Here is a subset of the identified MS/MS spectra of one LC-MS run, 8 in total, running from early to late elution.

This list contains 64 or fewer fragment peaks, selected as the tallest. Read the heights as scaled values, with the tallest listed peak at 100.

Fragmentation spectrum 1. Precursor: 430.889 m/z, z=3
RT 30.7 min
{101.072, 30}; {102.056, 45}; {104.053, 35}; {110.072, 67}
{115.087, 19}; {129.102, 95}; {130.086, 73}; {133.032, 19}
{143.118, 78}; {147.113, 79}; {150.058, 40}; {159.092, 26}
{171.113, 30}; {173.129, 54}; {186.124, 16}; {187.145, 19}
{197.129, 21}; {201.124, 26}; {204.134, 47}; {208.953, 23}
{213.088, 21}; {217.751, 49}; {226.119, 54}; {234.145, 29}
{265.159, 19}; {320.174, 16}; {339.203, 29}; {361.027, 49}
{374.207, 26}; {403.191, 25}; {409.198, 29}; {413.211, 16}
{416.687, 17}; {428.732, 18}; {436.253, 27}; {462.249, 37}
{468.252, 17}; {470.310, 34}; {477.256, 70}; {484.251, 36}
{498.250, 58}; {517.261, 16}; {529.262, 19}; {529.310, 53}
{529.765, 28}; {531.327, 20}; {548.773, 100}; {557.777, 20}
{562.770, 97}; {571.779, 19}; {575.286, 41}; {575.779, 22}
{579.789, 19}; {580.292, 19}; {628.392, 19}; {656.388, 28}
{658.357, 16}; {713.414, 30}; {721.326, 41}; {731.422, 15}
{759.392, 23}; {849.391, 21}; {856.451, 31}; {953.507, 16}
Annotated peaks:
101.07 imm Q
104.05 imm M
129.10 y1-H2O+
130.09 y1-NH3+
143.12 a2+
147.11 y1+
171.11 b2+
416.69 y7-NH3++
721.33 y6+
849.39 y7+
Putative IDs:
  AVASLQGDMDRK	highly likely, 90%
Chemical formula: C52H91N17O19S
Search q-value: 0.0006
Source protein: Zinc finger MYND domain-containing protein 11 (Zmynd11, Q8R5C8)
Organism: Mus musculus
Order not fixed by the main ion series: A1-V2, A3-L5, G7-R11

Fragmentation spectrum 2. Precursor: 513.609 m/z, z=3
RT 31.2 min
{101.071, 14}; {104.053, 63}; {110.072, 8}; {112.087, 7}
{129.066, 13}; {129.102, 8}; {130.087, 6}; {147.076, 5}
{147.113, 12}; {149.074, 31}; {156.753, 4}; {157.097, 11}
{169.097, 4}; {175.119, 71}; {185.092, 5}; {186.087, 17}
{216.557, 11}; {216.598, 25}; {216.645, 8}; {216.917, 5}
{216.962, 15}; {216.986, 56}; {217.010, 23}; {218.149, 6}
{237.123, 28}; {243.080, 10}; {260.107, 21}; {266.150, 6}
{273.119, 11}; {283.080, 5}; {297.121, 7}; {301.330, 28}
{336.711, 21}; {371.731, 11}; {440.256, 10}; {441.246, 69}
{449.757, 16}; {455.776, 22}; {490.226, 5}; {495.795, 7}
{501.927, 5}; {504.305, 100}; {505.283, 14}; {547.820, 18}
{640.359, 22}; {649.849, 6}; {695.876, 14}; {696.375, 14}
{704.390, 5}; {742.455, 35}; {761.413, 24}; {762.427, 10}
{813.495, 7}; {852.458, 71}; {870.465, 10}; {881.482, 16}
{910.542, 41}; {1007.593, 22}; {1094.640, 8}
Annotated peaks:
101.07 imm Q
104.05 imm M
112.09 imm R-NH3
129.10 y1-H2O+
130.09 y1-NH3+
147.11 y1+
218.15 y2+
243.08 b2-NH3+
260.11 b2+
266.15 internal PPA
273.12 internal GQS
371.73 y7++
455.78 y9++
495.80 y10-NH3++
504.31 y10++
547.82 y11++
640.36 y13++
695.88 y14-NH3++
696.38 y14-NH3++ iso1
704.39 y14++
742.46 y7+
813.50 y8+
910.54 y9+
1007.59 y10+
1094.64 y11+
Putative IDs:
  MQGQSPPAPTRGIAK	almost certain, 99%
Chemical formula: C65H111N21O20S
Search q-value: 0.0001
Source protein: Cytoskeleton-associated protein 5 (Ckap5, A2AGT5)
Organism: Mus musculus
Order not fixed by the main ion series: G3-Q4, P9-I13

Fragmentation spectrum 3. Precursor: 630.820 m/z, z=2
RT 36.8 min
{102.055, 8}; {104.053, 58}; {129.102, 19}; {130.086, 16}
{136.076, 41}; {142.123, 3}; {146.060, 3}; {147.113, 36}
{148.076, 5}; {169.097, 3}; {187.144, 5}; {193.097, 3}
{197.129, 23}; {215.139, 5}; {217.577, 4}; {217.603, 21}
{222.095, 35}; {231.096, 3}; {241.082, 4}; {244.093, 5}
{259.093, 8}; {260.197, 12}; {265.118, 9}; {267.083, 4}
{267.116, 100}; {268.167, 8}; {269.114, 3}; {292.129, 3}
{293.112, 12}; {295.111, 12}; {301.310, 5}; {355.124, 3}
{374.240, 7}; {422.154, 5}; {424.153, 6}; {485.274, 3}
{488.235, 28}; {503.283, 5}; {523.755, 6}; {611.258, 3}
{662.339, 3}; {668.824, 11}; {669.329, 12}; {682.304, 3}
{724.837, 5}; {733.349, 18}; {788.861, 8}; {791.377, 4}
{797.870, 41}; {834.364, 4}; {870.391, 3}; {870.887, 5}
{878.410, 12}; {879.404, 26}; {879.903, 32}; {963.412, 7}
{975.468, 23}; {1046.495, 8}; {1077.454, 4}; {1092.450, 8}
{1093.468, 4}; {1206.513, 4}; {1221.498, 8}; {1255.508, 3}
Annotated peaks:
102.06 imm E
129.10 y1-H2O+
130.09 y1-NH3+
147.11 y1+
187.14 a2+
197.13 b2-H2O+
215.14 b2+
268.17 b3-H2O+
488.24 y9++
523.76 y10++
662.34 y6+
791.38 y7+
878.41 y8+
975.47 y9+
1046.50 y10+
Putative IDs:
  LTAPSEEASVEK	almost certain, 99%
Chemical formula: C53H89N13O22
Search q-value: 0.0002
Order not fixed by the main ion series: L1-T2, E7-E11

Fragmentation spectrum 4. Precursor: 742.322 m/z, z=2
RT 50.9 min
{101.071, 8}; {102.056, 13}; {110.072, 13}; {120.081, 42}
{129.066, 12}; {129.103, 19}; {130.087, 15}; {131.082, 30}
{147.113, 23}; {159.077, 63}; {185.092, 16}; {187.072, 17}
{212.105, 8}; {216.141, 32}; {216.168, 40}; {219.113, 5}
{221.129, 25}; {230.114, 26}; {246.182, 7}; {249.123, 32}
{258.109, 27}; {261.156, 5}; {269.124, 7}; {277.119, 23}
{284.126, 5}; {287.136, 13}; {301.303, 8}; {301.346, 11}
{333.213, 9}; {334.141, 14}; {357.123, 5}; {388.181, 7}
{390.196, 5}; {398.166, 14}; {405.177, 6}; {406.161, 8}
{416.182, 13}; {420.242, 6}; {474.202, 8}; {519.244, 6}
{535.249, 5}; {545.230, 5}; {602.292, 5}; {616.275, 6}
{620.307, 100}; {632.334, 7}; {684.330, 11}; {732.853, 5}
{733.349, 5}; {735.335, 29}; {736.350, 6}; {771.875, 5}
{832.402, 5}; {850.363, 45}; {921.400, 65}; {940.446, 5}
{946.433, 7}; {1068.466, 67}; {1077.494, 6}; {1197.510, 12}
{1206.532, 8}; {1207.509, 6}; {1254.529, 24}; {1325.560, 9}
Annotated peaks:
101.07 internal AG-CO
102.06 imm E
120.08 imm F
129.07 internal AG
129.10 y1-H2O+
130.09 y1-NH3+
131.08 a2+
147.11 y1+
159.08 b2+
187.07 internal GE
212.11 b3-H2O+
219.11 internal FA
230.11 b3+
246.18 y2+
249.12 internal EF-CO
258.11 internal AGE
269.12 b4-H2O+
277.12 internal EF
287.14 b4+
333.21 y3+
334.14 internal GEF
388.18 a5+
398.17 b5-H2O+
405.18 internal AGEF
416.18 b5+
420.24 y4+
474.20 internal PCSSV
545.23 b6-H2O+
602.29 y6-H2O+
616.28 b7-H2O+
620.31 y6+
735.34 y7+
850.36 y8+
921.40 y9+
1068.47 y10+
1197.51 y11+
1254.53 y12+
1325.56 y13+
Putative IDs:
  SAAGEFADDPCSSVK	almost certain, 99%
Chemical formula: C61H94N16O25S
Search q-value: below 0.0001
Source protein: Catenin alpha-1 (Ctnna1, P26231)
Organism: Mus musculus
Order not fixed by the main ion series: S1-A2, P10-C11

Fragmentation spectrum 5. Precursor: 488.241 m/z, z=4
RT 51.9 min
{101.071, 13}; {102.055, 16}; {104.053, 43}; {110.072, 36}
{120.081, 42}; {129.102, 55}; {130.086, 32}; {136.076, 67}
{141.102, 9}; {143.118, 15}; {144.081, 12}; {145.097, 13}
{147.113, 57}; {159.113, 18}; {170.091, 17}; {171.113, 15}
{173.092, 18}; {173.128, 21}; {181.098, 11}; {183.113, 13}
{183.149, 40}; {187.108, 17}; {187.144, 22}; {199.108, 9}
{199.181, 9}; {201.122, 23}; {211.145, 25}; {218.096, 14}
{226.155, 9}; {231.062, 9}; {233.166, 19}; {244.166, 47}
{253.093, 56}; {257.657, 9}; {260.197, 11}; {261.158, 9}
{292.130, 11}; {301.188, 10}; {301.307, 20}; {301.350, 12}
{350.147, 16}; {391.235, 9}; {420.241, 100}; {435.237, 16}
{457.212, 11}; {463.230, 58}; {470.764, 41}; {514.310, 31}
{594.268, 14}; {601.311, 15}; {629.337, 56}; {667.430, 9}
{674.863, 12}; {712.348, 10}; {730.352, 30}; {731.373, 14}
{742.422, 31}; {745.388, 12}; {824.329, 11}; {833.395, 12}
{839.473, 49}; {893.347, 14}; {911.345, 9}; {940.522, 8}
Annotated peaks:
104.05 imm M
110.07 imm H
129.10 y1-H2O+
130.09 y1-NH3+
147.11 y1+
159.11 internal SV-CO
171.11 internal TP-CO
173.13 internal VT-CO
181.10 internal TP-H2O
183.11 internal VT-H2O
183.15 internal PL-CO
187.11 internal SV
199.11 internal TP
201.12 internal VT
211.15 internal PL
226.16 y2-H2O+
231.06 internal DD
244.17 y2+
253.09 b2+
257.66 y4++
350.15 b3+
420.24 y7++
435.24 a4+
457.21 internal PLMD
463.23 b4+
470.76 y8++
514.31 y4+
594.27 b5+
629.34 y5+
742.42 y6+
824.33 b7+
839.47 y7+
893.35 b8-H2O+
940.52 y8+
Putative IDs:
  DHPLMDDSVTPIDNRPK	almost certain, 99%
Chemical formula: C82H132N24O29S
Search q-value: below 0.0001
Source protein: Semaphorin-4D (Sema4d, O09126)
Organism: Mus musculus
Order not fixed by the main ion series: D1-H2, S8-V9, N14-R15

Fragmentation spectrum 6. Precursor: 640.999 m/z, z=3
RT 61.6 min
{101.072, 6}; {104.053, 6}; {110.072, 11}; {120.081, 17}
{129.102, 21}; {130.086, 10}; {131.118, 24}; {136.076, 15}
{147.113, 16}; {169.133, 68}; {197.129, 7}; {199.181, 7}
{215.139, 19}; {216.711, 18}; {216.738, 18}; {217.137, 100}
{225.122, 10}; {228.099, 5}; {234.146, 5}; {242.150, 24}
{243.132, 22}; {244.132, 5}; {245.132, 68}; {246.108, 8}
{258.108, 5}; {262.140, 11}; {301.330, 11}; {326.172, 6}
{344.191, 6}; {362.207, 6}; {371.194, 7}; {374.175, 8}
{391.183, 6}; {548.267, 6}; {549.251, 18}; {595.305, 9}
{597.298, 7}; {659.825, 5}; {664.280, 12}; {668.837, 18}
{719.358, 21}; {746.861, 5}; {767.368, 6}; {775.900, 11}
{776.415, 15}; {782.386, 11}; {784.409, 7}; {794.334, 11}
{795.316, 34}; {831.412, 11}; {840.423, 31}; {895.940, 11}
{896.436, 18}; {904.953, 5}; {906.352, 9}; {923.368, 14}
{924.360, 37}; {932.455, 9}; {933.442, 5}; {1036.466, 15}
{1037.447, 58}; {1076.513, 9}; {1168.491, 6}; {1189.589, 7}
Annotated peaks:
101.07 imm Q
110.07 imm H
120.08 imm F
129.10 y1-H2O+
130.09 y1-NH3+
136.08 imm Y
147.11 y1+
225.12 b2-NH3+
234.15 y2+
242.15 b2+
344.19 y3-H2O+
362.21 y3+
371.19 b3+
595.31 y9++
659.83 y10-H2O++
668.84 y10++
719.36 y11++
767.37 y6-NH3+
775.90 y12++
784.41 y6+
831.41 y13-H2O++
840.42 y13++
895.94 y14-NH3++
896.44 y7-NH3+
1076.51 y8+
1189.59 y9+
Putative IDs:
  LQELTFLYERHEQSK	almost certain, 99%
Chemical formula: C86H133N23O27
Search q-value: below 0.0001
Source protein: Kinesin heavy chain isoform 5A (Kif5a, P33175)
Organism: Mus musculus
Order not fixed by the main ion series: L1-Q2, Y8-E9, R10-E12

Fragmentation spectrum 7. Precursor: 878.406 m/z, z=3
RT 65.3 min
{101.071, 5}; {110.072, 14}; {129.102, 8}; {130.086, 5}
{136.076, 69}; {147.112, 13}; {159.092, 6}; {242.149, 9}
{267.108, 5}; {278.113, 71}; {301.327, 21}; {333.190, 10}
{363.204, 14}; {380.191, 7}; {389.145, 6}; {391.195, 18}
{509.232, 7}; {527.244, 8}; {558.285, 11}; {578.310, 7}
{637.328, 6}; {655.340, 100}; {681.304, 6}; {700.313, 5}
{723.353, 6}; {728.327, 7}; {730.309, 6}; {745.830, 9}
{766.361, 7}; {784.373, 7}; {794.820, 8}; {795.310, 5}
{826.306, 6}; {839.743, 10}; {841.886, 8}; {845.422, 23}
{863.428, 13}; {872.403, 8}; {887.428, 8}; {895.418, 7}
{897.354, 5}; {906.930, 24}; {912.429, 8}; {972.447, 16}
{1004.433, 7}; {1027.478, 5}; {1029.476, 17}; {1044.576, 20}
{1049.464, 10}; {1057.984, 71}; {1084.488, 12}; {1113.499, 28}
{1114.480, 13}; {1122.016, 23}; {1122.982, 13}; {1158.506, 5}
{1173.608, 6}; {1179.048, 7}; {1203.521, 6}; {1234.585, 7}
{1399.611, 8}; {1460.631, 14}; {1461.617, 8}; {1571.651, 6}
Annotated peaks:
101.07 imm Q
129.10 y1-H2O+
130.09 y1-NH3+
136.08 imm Y
147.11 y1+
242.15 internal LQ
278.11 b3+
363.20 a4+
380.19 internal PPGQ
391.20 b4+
509.23 internal PPGQE
558.29 y5+
637.33 y6-H2O+
655.34 y6+
700.31 y13++
766.36 y7-H2O+
784.37 y7+
863.43 y16++
872.40 precursor-H2O+++
895.42 y8-NH3+
906.93 y17++
912.43 y8+
972.45 y18++
1027.48 y9+
1029.48 y19++
1049.46 y20-NH3++
1057.98 y20++
1084.49 y10+
1113.50 y21-NH3++
1122.02 y21++
1234.59 b12+
1399.61 y13+
Putative IDs:
  GGYLQGNMSGRLPSMGDQEPPGQEK	almost certain, 99%
Chemical formula: C109H173N33O39S2
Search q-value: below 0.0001
Source protein: Cystine/glutamate transporter (Slc7a11, Q9WTR6)
Organism: Mus musculus
Order not fixed by the main ion series: G1-Y3, G10-L12, P13-M15, P21-E24

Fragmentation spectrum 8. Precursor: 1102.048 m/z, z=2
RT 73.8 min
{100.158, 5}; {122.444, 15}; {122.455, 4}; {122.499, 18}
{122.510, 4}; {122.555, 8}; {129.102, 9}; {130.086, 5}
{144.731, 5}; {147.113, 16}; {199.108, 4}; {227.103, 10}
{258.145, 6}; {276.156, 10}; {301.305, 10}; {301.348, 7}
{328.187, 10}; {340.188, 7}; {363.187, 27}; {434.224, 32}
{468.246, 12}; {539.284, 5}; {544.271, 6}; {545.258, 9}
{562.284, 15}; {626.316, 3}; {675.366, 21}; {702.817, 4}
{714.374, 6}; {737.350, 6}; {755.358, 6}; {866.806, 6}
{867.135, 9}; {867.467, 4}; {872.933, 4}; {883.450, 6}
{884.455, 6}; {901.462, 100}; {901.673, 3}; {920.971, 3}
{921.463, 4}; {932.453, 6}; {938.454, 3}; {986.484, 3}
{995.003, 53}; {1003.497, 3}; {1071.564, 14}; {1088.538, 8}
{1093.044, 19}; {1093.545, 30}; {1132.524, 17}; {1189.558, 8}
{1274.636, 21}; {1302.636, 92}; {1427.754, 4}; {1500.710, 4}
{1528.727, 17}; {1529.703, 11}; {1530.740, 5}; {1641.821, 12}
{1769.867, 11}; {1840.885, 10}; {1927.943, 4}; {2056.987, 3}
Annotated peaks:
129.10 y1-H2O+
130.09 y1-NH3+
147.11 y1+
199.11 internal PE-CO
227.10 internal PE
258.15 y2-H2O+
276.16 y2+
328.19 b3+
340.19 internal IPE
363.19 y3+
434.22 y4+
468.25 internal PELQ
539.28 internal PELQA
544.27 y5-H2O+
545.26 y5-NH3+
562.28 y5+
626.32 internal PELQAS
675.37 y6+
714.37 y13++
872.93 y16++
883.45 y8-H2O+
884.46 y8-H2O+ iso1
901.46 y8+
920.97 b17++
932.45 b8+
938.45 y17++
986.48 y18-NH3++
995.00 y18++
1003.50 b9+
1071.56 y10+
1093.04 precursor-H2O++
1093.55 precursor-NH3++
1132.52 b10+
1189.56 b11+
1274.64 a12+
1302.64 b12+
1427.75 y13+
1528.73 b14+
1641.82 b15+
1769.87 b16+
1840.89 b17+
1927.94 b18+
2056.99 b19+
Putative IDs:
  VDLMTSERAEGIPELQASEK	almost certain, 99%
Chemical formula: C92H155N25O35S
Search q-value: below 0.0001
Source protein: G protein-regulated inducer of neurite outgrowth 1 (Gprin1, Q3UNH4)
Organism: Mus musculus
Order not fixed by the main ion series: V1-D2, T5-E7, P13-E14

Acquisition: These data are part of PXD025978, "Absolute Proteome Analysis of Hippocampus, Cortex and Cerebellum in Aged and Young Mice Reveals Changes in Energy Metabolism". This sample is of Mus musculus origin. Sample conditions: strain: C57BL/10J; extract: SDS lysate, MED FASP LysC and trypsin digest. The digesting enzyme was trypsin. These are HCD spectra acquired on Q Exactive HF.